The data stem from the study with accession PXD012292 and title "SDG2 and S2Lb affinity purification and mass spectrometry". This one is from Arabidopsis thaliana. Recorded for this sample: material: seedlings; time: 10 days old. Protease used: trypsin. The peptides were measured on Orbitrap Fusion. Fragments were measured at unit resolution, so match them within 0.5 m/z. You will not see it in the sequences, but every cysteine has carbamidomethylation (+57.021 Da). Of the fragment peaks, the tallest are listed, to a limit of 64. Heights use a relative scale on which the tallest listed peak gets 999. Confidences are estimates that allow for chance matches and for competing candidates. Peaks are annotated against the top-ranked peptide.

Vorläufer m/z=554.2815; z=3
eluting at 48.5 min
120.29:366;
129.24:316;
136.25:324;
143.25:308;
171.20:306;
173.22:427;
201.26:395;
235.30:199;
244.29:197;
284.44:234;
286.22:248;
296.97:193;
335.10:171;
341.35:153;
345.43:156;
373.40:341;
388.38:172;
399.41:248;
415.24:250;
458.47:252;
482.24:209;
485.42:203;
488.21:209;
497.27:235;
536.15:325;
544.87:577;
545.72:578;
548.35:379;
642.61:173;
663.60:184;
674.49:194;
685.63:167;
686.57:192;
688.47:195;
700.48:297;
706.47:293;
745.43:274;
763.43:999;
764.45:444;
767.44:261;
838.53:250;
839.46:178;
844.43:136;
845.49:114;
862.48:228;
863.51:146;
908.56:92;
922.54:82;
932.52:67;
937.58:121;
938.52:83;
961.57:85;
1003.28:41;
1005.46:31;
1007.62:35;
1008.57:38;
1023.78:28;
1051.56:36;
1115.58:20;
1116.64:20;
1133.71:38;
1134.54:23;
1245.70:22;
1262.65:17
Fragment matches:
- 173.22: b2
- 286.22: b3
- 388.38: y3
- 399.41: b4
- 548.35: y4
- 688.47: y13²⁺ or y6-H2O
- 700.48: b7
- 706.47: y6
- 763.43: y7
- 764.45: y7 iso1
- 862.48: y8
- 863.51: y8 iso1
- 937.58: b10-H2O
- 938.52: b10-H2O iso1
- 961.57: y9
- 1116.64: y11-NH3
- 1133.71: y11
- 1134.54: y11 iso1
- 1262.65: y12
Candidates, best first: {"TAIIEGDVVGGTCVNR": "99%"}
Formula: C68H117N21O25S; Theoretical neutral mass: 1659.8250 Da; Matched intensity: 33%